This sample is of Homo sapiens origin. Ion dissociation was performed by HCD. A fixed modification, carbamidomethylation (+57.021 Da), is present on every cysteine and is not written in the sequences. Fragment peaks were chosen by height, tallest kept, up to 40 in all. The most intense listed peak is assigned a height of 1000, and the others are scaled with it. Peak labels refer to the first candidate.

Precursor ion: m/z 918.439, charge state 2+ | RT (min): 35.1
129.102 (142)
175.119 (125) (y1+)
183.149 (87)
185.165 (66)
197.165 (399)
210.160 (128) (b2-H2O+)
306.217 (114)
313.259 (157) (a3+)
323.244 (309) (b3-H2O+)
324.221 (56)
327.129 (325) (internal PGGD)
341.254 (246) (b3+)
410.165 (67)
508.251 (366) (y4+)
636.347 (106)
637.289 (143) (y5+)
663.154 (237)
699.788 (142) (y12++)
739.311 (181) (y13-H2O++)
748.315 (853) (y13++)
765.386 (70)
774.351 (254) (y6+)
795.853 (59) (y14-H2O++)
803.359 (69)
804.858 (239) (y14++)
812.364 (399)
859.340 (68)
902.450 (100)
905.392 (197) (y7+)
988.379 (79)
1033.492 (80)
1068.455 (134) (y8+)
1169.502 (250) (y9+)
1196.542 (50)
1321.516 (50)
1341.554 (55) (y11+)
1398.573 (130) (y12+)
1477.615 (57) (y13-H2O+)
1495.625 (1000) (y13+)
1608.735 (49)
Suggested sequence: KVLPGGDTYMHEGFER [near certain]
Elemental formula: C81H122N22O25S | Share of listed intensity explained: 70% | Cleavages seen: 11 of 15 | Protein: Anthrax toxin receptor 1 (ANTXR1, Q9H6X2) | Taxon: Homo sapiens | Precursor neutral mass: 1834.863 Da | Order taken from the database: K1-V2, G6-D7, G13-E15